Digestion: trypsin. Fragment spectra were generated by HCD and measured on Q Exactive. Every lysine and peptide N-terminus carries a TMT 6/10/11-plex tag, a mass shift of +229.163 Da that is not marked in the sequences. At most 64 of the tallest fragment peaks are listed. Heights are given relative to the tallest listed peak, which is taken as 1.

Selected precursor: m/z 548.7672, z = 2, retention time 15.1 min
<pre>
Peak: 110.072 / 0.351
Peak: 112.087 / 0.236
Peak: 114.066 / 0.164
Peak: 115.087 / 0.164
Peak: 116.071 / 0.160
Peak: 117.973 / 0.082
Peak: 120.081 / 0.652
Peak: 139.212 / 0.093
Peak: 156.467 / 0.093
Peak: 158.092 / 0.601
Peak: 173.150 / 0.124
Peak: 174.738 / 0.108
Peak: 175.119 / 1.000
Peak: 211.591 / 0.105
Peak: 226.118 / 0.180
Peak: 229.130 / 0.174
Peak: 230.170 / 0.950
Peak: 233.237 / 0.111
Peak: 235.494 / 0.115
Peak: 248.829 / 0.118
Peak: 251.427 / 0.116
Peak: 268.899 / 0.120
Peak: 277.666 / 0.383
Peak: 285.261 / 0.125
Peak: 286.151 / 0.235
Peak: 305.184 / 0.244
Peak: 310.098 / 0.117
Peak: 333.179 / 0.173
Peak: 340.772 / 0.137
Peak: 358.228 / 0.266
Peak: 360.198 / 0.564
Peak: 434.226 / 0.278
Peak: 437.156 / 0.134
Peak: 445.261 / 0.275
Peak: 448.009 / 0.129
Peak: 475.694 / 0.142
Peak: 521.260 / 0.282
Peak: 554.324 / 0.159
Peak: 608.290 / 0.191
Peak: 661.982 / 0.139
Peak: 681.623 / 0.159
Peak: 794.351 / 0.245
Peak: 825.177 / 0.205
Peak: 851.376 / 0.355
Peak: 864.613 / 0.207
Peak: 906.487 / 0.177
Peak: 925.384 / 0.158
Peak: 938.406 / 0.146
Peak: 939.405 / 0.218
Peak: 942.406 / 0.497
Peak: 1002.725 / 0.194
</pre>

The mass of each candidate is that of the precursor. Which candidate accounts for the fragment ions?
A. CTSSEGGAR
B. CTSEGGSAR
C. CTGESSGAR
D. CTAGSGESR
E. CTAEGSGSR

Best fit: A

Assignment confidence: 99%
Fragment annotation:
  112.087 imm(R-NH3)
  158.092 y1-NH3
  175.119 y1
  229.130 y2-NH3
  230.170 cleaved tag
  286.151 y3-NH3
  305.184 a1
  333.179 b1
  360.198 y4
  434.226 b2
  521.260 b3
  608.290 b4
  794.351 b6
  851.376 b7